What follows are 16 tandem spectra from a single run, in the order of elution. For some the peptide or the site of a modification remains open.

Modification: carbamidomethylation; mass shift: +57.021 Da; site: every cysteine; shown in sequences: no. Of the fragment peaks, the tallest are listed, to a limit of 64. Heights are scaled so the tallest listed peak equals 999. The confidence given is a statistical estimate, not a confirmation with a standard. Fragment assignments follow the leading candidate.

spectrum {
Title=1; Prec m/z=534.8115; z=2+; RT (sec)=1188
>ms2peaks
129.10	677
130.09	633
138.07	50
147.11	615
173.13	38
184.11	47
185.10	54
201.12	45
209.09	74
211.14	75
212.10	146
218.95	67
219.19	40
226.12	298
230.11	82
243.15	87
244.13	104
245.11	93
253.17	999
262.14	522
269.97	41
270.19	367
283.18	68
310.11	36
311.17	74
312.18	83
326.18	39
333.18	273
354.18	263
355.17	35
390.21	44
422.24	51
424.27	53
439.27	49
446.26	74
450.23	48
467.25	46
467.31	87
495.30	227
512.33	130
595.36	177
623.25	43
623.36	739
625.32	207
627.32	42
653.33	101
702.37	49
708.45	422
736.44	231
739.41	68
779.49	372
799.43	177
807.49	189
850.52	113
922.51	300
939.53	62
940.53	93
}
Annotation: 147.11 [y1 +K], 262.14 [y2 +D], 333.18 [y3 +A], 446.26 [y4 +L], 702.37 [y7 +GAQ], 799.43 [y8 +P], 270.19 [b2 +LR], 424.27 [b4 +PG], 495.30 [b5 +A], 623.36 [b6 +Q], 312.18 [b6++], 736.44 [b7 +L], 807.49 [b8 +A], 922.51 [b9 +D], 129.10 [y1-H2O], 130.09 [y1-NH3], 244.13 [y2-H2O], 245.11 [y2-NH3], 253.17 [b2-NH3], 467.31 [a5], 595.36 [a6], 708.45 [a7], 779.49 [a8], 226.12 [int(PGA)], 354.18 [int(PGAQ)]
First choice: LRPGAQLADK
How sure: 0.99
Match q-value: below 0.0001 | Source protein: Bifunctional protein GlmU (glmU, B4F0E9) | Location: 332-341 | Residues the ladder does not order: L1-R2

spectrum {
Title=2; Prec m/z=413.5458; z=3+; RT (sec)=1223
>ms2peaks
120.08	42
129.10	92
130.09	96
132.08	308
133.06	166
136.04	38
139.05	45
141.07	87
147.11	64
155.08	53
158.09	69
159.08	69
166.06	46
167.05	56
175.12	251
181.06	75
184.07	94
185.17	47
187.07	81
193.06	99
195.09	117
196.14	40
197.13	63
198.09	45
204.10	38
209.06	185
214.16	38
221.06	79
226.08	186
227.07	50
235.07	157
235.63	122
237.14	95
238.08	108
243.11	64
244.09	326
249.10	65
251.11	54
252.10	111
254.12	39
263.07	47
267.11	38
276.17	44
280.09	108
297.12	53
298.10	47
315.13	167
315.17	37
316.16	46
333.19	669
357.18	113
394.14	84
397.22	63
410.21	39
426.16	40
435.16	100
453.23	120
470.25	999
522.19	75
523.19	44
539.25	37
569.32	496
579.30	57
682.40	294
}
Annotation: 175.12 [y1 +R], 276.17 [y2 +T], 333.19 [y3 +G], 470.25 [y4 +H], 235.63 [y4++], 569.32 [y5 +V], 682.40 [y6 +L], 243.11 [b2 +NQ], 158.09 [y1-NH3], 316.16 [y3-NH3], 397.22 [y7-NH3++], 226.08 [b2-NH3], 297.12 [b3-NH3], 141.07 [int(GT-H2O)], 159.08 [int(GT)], 187.07 [int(AD)], 195.09 [int(HG)], 237.14 [int(VH)], 244.09 [int(DQ)], 315.13 [int(QAD)], 357.18 [int(DQL)]
First choice: NQADQLVHGTR
How sure: 0.99
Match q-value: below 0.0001 | Source protein: Chaperone protein DnaK (dnaK, B4F2V5) | Location: 537-547 | Residues the ladder does not order: N1-Q2, A3-Q5

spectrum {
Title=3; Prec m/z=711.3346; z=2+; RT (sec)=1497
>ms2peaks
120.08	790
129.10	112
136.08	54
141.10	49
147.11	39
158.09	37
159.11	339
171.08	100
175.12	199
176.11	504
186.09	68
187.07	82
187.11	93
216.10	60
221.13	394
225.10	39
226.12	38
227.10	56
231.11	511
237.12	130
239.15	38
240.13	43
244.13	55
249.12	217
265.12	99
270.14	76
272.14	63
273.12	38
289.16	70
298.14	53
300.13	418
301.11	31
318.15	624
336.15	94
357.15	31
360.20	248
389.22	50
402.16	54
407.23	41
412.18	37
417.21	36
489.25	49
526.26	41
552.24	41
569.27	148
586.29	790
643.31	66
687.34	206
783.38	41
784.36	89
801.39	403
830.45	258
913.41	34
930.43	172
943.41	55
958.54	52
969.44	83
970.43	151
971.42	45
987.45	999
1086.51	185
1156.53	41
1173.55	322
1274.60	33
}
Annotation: 175.12 [y1 +R], 289.16 [y2 +N], 360.20 [y3 +A], 489.25 [y4 +E], 586.29 [y5 +P], 687.34 [y6 +T], 801.39 [y7 +N], 930.43 [y8 +E], 987.45 [y9 +G], 1086.51 [y10 +V], 1173.55 [y11 +S], 1274.60 [y12 +T], 249.12 [b2 +FT], 336.15 [b3 +S], 158.09 [y1-NH3], 272.14 [y2-NH3], 569.27 [y5-NH3], 783.38 [y7-H2O], 784.36 [y7-NH3], 969.44 [y9-H2O], 970.43 [y9-NH3], 1156.53 [y11-NH3], 231.11 [b2-H2O], 318.15 [b3-H2O], 417.21 [b4-H2O], 221.13 [a2], 159.11 [int(SV-CO)], 187.07 [int(GE)], 187.11 [int(SV)], 216.10 [int(NT)], 226.12 [int(SVG-H2O)], 227.10 [int(PE)], 244.13 [int(SVG)], 298.14 [int(PEA)], 402.16 [int(GENT)], 412.18 [int(PEAN)], 120.08 [Imm-F]
First choice: FTSVGENTPEANR
How sure: 0.99
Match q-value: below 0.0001 | Source protein: LPS-assembly protein LptD (imp, B4F2H9) | Location: 420-432 | Residues the ladder does not order: none

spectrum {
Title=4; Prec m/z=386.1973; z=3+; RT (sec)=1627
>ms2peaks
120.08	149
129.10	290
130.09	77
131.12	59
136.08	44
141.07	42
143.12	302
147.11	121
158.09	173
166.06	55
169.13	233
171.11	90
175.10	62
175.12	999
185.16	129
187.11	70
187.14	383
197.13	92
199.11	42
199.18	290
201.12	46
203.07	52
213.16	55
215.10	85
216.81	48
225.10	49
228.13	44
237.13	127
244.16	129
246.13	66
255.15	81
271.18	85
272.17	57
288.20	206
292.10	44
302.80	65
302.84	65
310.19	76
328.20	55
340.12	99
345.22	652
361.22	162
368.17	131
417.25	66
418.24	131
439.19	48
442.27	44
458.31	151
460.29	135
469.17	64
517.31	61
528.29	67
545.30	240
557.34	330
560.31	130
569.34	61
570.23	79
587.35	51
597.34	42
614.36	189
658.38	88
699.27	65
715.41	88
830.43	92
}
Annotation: 175.12 [y1 +R], 288.20 [y2 +I], 345.22 [y3 +G], 458.31 [y4 +L], 587.35 [y5 +E], 368.17 [b3 +MVH], 570.23 [b5 +SD], 699.27 [b6 +E], 158.09 [y1-NH3], 271.18 [y2-NH3], 328.20 [y3-NH3], 569.34 [y5-H2O], 340.12 [int(HSD)], 439.19 [int(VHSD)], 469.17 [int(HSDE)]
First choice: MVHSDELGIR
How sure: 0.99
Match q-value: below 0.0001 | Source protein: tRNA-dihydrouridine synthase B (dusB, B4EX22) | Location: 58-67 | Residues the ladder does not order: M1-H3, S4-D5

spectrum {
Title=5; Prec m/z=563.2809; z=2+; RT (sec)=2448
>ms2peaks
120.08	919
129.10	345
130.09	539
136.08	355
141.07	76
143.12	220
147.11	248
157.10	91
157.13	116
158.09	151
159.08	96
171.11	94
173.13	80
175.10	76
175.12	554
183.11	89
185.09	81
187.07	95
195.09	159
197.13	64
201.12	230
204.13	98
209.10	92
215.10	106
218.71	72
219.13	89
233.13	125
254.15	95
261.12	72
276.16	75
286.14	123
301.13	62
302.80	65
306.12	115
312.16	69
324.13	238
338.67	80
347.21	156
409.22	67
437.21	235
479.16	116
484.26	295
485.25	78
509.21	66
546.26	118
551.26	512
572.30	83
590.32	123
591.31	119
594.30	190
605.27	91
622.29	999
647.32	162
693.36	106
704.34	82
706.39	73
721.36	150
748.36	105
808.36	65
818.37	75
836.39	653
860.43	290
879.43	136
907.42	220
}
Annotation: 219.13 [y2 +IS], 195.09 [b2 +HG], 324.13 [b3 +E], 437.21 [b4 +I], 551.26 [b5 +N], 622.29 [b6 +A], 721.36 [b7 +V], 836.39 [b8 +D], 907.42 [b9 +A], 201.12 [y2-H2O], 306.12 [b3-H2O], 605.27 [b6-NH3], 704.34 [b7-NH3], 818.37 [b8-H2O], 594.30 [a6], 879.43 [a9]
First choice: HGEINAVDAIS
How sure: 0.99
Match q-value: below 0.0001 | Source protein: UDP-N-acetylenolpyruvoylglucosamine reductase (murB, B4F1H7) | Location: 334-344 | Residues the ladder does not order: H1-G2, I10-S11

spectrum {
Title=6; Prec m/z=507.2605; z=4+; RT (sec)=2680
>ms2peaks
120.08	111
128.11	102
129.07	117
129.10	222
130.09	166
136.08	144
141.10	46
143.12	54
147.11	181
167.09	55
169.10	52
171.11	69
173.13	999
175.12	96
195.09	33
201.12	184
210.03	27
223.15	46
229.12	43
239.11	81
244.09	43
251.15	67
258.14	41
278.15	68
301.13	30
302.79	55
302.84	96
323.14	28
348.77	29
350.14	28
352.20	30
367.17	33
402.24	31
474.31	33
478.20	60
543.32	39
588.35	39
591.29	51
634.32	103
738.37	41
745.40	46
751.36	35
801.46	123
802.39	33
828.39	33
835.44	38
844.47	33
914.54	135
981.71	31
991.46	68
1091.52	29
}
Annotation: 147.11 [y1 +K], 278.15 [y2 +M], 634.32 [y6], 991.46 [y9 +YGH], 201.12 [b2 +SL], 258.14 [b3 +G], 129.10 [y1-H2O], 130.09 [y1-NH3], 173.13 [a2], 129.07 [int(GA)], 143.12 [int(LG-CO)], 167.09 [int(GH-CO)], 171.11 [int(LG)], 195.09 [int(GH)], 223.15 [int(HL-CO)], 239.11 [int(TH)], 244.09 [int(GGE)], 251.15 [int(HL)], 367.17 [int(QTH)], 136.08 [Imm-Y]
First choice: SLGAQQTHLVYGHGGELMK
How sure: 0.90
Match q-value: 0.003 | Source protein: Bifunctional protein GlmU (glmU, B4F0E9) | Location: 45-63 | Residues the ladder does not order: S1-L2, A4-V10, Y11-H13, G14-L17

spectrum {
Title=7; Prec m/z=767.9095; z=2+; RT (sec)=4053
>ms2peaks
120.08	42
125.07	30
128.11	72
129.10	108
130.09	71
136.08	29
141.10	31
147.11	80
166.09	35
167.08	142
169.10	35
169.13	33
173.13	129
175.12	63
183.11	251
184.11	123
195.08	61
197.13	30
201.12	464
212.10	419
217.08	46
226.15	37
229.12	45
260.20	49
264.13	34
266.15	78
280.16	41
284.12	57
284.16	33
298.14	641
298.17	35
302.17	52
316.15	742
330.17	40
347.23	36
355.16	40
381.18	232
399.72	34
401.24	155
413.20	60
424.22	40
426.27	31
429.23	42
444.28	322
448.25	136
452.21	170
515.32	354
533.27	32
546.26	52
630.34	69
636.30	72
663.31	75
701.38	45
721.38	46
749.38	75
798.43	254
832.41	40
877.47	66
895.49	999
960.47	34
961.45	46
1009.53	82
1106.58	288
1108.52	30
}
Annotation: 147.11 [y1 +K], 260.20 [y2 +I], 347.23 [y3 +S], 444.28 [y4 +P], 515.32 [y5 +A], 630.34 [y6 +D], 701.38 [y7 +A], 798.43 [y8 +P], 399.72 [y8++], 895.49 [y9 +P], 448.25 [y9++], 1009.53 [y10 +N], 1106.58 [y11 +P], 201.12 [b2 +VT], 316.15 [b3 +D], 429.23 [b4 +I], 129.10 [y1-H2O], 130.09 [y1-NH3], 426.27 [y4-H2O], 877.47 [y9-H2O], 183.11 [b2-H2O], 298.14 [b3-H2O], 173.13 [a2], 401.24 [a4], 141.10 [int(PA-CO)], 169.10 [int(PA)], 184.11 [int(PN-CO)], 212.10 [int(PN)], 217.08 [int(TD)], 229.12 [int(DI)], 266.15 [int(PPA)], 280.16 [int(PSI-H2O)], 284.12 [int(PAD)], 298.17 [int(PSI)], 330.17 [int(TDI)], 355.16 [int(PADA)], 381.18 [int(PPAD)], 452.21 [int(PPADA)]
First choice: VTDIPNPPADAPSIK
How sure: 0.99
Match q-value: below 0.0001 | Source protein: Lipoprotein (PMI1365, B4EWJ5) | Location: 86-100 | Residues the ladder does not order: V1-T2

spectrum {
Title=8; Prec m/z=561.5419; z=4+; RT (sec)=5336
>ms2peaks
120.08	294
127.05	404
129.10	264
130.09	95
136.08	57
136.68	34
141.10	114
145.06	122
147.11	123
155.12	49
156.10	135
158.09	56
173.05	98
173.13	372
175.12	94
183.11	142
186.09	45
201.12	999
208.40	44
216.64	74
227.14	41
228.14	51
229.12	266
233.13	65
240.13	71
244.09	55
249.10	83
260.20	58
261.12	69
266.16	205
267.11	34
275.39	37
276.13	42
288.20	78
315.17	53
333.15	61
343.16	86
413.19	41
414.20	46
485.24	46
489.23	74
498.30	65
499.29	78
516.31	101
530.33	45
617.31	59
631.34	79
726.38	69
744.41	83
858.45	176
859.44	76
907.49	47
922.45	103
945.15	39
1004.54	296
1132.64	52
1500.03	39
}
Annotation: 147.11 [y1 +K], 260.20 [y2 +I], 516.31 [y4 +QQ], 631.34 [y5 +D], 907.49 [y7 +YL], 1004.54 [y8 +P], 1132.64 [y9 +K], 173.05 [b2 +GD], 129.10 [y1-H2O], 130.09 [y1-NH3], 498.30 [y4-H2O], 499.29 [y4-NH3], 145.06 [a2], 333.15 [int(NAF)], 343.16 [int(DIN)], 413.19 [int(FQH)], 414.20 [int(DINA)], 485.24 [int(LDQQ)], 489.23 [int(PYLD)], 120.08 [Imm-F], 136.08 [Imm-Y]
First choice: GDIDINAFQHKPYLDQQIK
How sure: 0.99
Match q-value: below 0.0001 | Source protein: Lipoprotein (metQ, B4F246) | Location: 79-97 | Residues the ladder does not order: G1-D2, I3-H10, Y13-L14

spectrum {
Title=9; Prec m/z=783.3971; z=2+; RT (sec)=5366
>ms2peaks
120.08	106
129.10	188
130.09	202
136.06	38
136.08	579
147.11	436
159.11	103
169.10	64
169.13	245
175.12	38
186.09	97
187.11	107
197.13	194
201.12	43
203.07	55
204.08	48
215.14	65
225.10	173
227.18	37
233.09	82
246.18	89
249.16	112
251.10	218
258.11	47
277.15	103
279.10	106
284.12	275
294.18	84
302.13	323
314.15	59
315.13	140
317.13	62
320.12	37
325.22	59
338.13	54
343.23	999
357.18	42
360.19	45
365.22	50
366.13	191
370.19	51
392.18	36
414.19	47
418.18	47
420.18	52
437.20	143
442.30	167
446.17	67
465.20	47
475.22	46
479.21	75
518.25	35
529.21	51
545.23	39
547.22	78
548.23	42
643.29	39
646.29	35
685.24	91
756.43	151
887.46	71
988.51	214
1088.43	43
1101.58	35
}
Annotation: 147.11 [y1 +K], 246.18 [y2 +V], 343.23 [y3 +P], 442.30 [y4 +V], 756.43 [y7 +GQE], 887.46 [y8 +M], 988.51 [y9 +T], 187.11 [b2 +VS], 302.13 [b3 +D], 465.20 [b4 +Y], 129.10 [y1-H2O], 130.09 [y1-NH3], 325.22 [y3-H2O], 169.10 [b2-H2O], 284.12 [b3-H2O], 159.11 [a2], 437.20 [a4], 169.13 [int(VP-CO)], 186.09 [int(GQ)], 197.13 [int(VP)], 203.07 [int(SD)], 215.14 [int(LT)], 233.09 [int(TM)], 249.16 [int(YL-CO)], 251.10 [int(DY-CO)], 258.11 [int(QE)], 277.15 [int(YL)], 279.10 [int(DY)], 317.13 [int(MGQ)], 357.18 [int(QEV)], 366.13 [int(SDY)], 392.18 [int(DYL)], 414.19 [int(GQEV)], 418.18 [int(TMGQ)], 446.17 [int(MGQE)], 479.21 [int(SDYL)], 136.08 [Imm-Y]
First choice: VSDYLTMGQEVPVK
How sure: 0.99
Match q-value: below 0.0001 | Source protein: Polyribonucleotide nucleotidyltransferase (pnp, B4F2C3) | Location: 662-675 | Residues the ladder does not order: V1-S2, G8-E10

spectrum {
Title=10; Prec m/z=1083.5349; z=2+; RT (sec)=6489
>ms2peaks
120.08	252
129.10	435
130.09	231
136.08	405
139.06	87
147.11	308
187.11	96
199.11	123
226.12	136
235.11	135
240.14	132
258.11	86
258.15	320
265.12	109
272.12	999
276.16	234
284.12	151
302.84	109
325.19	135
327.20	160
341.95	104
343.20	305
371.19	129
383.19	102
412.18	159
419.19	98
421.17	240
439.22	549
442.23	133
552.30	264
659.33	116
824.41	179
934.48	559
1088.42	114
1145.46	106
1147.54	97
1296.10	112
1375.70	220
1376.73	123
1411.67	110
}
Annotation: 147.11 [y1 +K], 276.16 [y2 +E], 439.22 [y3 +Y], 552.30 [y4 +L], 934.48 [y8], 272.12 [b3 +VDG], 371.19 [b4 +V], 129.10 [y1-H2O], 130.09 [y1-NH3], 258.15 [y2-H2O], 187.11 [a2], 343.20 [a4], 199.11 [int(PT)], 235.11 [int(FS)], 284.12 [int(ADP)], 327.20 [int(PTK)], 383.19 [int(PDAV)], 421.17 [int(FSAD)], 442.23 [int(DPTK)], 120.08 [Imm-F], 136.08 [Imm-Y]
First choice: VDGVFSADPTKDPDAVLYEK
How sure: 0.90
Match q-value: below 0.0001 | Source protein: Uridylate kinase (pyrH, B4F2D1) | Location: 167-186 | Residues the ladder does not order: V1-G3, F5-D12, P13-V16

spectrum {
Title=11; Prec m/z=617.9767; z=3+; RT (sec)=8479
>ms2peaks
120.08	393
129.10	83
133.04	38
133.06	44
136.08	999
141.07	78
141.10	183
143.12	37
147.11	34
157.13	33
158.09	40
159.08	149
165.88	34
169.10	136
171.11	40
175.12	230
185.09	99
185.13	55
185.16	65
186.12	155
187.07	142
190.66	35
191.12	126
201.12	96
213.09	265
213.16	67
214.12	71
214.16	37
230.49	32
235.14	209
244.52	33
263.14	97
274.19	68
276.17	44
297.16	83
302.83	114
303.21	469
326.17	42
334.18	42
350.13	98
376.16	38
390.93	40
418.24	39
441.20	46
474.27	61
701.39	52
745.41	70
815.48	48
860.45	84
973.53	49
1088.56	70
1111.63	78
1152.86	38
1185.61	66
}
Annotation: 175.12 [y1 +R], 303.21 [y2 +K], 418.24 [y3 +D], 745.41 [y6 +DVI], 860.45 [y7 +D], 973.53 [y8 +I], 1088.56 [y9 +D], 1185.61 [y10 +P], 187.07 [b2 +GE], 350.13 [b3 +Y], 158.09 [y1-NH3], 159.08 [a2], 143.12 [int(VA-CO)], 171.11 [int(VA)], 185.09 [int(PD-CO)], 185.16 [int(VI-CO)], 213.09 [int(PD)], 213.16 [int(VI)], 235.14 [int(YV-CO)], 263.14 [int(YV)], 326.17 [int(PDI)], 334.18 [int(YVA)], 441.20 [int(PDID)], 120.08 [Imm-F], 136.08 [Imm-Y]
First choice: GEYVAFPDIDDVIDKR
How sure: 0.99
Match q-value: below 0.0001 | Source protein: Glycosyltransferase (PMI2517, B4EXB6) | Location: 86-101 | Residues the ladder does not order: G1-E2, V4-F6, D11-I13

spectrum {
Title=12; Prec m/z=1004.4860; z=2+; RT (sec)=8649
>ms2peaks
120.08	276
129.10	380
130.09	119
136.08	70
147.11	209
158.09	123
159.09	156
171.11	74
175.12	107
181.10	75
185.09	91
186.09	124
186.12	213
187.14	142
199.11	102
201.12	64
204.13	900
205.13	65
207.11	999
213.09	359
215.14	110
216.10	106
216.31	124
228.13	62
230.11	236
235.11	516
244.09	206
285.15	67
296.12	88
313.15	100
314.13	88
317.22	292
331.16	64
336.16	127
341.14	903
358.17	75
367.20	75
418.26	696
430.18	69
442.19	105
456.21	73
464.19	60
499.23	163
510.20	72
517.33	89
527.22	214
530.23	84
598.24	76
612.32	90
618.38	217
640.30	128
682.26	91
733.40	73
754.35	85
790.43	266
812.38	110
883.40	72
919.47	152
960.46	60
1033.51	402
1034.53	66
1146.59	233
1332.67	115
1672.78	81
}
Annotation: 147.11 [y1 +K], 204.13 [y2 +G], 317.22 [y3 +I], 418.26 [y4 +T], 517.33 [y5 +V], 618.38 [y6 +T], 733.40 [y7 +D], 790.43 [y8 +G], 919.47 [y9 +E], 1033.51 [y10 +N], 1146.59 [y11 +L], 1332.67 [y12 +W], 235.11 [b2 +SF], 336.16 [b3 +T], 129.10 [y1-H2O], 130.09 [y1-NH3], 186.12 [y2-H2O], 530.23 [b5-H2O], 207.11 [a2], 171.11 [int(IG)], 181.10 [int(TP-H2O)], 185.09 [int(PD-CO)], 187.14 [int(TI-CO)], 199.11 [int(TP)], 201.12 [int(TV)], 213.09 [int(PD)], 215.14 [int(TI)], 216.10 [int(DQ-CO)], 228.13 [int(LN)], 244.09 [int(DQ)], 296.12 [int(TPD-H2O)], 314.13 [int(TPD)], 341.14 [int(PDQ)], 442.19 [int(TPDQ)], 527.22 [int(PDQW)], 640.30 [int(PDQWL)], 754.35 [int(PDQWLN)], 120.08 [Imm-F], 159.09 [Imm-W], 205.13 [y2 isotope]
First choice: SFTPDQWLNEGDTVTIGK
How sure: 0.99
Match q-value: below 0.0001 | Source protein: Metallo-beta-lactamase superfamily protein (PMI0732, B4ET44) | Location: 104-121 | Residues the ladder does not order: S1-F2, P4-Q6

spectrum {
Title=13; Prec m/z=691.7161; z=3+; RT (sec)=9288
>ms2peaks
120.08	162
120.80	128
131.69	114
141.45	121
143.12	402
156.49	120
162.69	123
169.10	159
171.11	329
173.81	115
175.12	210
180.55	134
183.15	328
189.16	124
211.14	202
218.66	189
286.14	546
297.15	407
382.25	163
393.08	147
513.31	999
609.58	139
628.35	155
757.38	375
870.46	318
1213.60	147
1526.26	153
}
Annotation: 175.12 [y1 +R], 513.31 [y5], 628.35 [y6 +D], 757.38 [y7 +E], 870.46 [y8 +I], 171.11 [b2 +GL], 286.14 [b3 +D], 143.12 [a2], 169.10 [int(AP)], 183.15 [int(LP-CO)], 211.14 [int(LP)], 297.15 [int(PAQ)]
First choice: GLDLPIAGAPAQVIEDGPAIR
How sure: 0.90
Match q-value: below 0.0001 | Source protein: Na(+)-translocating NADH-quinone reductase subunit A (nqrA, B4EUT4) | Location: 7-27 | Residues the ladder does not order: G1-L2, L4-V13, G17-I20

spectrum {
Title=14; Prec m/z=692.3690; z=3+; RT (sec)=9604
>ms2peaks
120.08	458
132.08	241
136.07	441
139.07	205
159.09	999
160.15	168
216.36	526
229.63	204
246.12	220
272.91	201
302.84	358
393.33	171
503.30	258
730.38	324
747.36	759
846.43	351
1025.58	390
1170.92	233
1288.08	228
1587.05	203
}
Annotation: 503.30 [y4], 747.36 [y6 +DE], 846.43 [y7 +V], 730.38 [b6], 1025.58 [b9-H2O], 120.08 [Imm-F], 159.09 [Imm-W]
First choice: FIRPSELLSWVDETNLR
How sure: 0.90
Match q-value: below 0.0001 | Source protein: Ubiquinone biosynthesis O-methyltransferase (ubiG, B4EZ30) | Location: 191-207 | Residues the ladder does not order: F1-E6, L7-W10, D12-E13, T14-R17

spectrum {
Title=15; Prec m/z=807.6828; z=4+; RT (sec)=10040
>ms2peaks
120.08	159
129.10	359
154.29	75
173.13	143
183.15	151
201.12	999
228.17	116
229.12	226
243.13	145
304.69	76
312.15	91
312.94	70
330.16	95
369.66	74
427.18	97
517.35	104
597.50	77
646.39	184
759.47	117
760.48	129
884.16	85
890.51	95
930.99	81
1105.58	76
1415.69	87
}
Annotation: 517.35 [y4], 646.39 [y5 +E], 759.47 [y6 +L], 890.51 [y7 +M], 229.12 [b2 +DL], 129.10 [y1-H2O], 427.18 [b4-H2O], 201.12 [a2], 330.16 [a3], 228.17 [int(VK)], 243.13 [int(LE)]
First choice: DLESIEVVKPIVTVKDEDVDNMLETLRK
How sure: 0.60

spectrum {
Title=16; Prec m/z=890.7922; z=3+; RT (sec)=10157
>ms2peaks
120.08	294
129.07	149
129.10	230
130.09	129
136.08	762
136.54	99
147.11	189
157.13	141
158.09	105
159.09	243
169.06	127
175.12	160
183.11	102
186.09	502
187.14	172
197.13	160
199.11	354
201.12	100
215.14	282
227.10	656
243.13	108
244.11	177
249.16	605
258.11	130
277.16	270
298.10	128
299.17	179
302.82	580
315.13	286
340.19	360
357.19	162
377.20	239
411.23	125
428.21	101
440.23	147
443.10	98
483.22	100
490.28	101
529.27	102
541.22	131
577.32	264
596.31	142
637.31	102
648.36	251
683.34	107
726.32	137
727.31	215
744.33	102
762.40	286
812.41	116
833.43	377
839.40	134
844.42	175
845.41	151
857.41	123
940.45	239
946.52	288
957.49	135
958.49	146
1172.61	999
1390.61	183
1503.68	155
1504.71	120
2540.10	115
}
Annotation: 147.11 [y1 +K], 377.20 [y3 +TE], 490.28 [y4 +L], 577.32 [y5 +S], 648.36 [y6 +A], 762.40 [y7 +N], 833.43 [y8 +A], 946.52 [y9 +L], 1172.61 [y11 +PE], 744.33 [b7], 857.41 [b8 +I], 129.10 [y1-H2O], 130.09 [y1-NH3], 483.22 [b5-H2O], 541.22 [b6-NH3], 726.32 [b7-H2O], 727.31 [b7-NH3], 839.40 [b8-H2O], 940.45 [b9-H2O], 299.17 [int(IGQ)], 315.13 [int(GQE)], 340.19 [int(ELP)], 428.21 [int(IGQE)], 596.31 [int(PELANA)], 159.09 [Imm-W]
First choice: QDGSLGWITIGQELPELANASLTEK
How sure: 0.90
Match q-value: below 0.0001 | Source protein: Periplasmic chaperone PpiD (ppiD, B4EU57) | Location: 313-337 | Residues the ladder does not order: Q1-W7, T9-L14, P15-E16, T23-E24

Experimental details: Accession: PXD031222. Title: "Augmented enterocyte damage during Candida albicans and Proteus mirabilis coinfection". The study covers Candida albicans and Proteus mirabilis HI4320. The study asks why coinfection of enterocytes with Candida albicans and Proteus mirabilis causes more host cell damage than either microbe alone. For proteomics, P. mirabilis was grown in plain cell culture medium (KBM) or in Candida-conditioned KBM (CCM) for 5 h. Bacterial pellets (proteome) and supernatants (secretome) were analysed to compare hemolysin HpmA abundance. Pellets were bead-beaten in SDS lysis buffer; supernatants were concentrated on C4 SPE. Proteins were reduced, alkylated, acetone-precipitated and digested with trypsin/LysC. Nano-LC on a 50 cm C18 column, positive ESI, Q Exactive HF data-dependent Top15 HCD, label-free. Sample details: strain: HI4320; medium: KBM cell culture medium; treatment: none (unconditioned medium); time: 5 h. Digested with trypsin. Acquisition instrument: Q Exactive HF.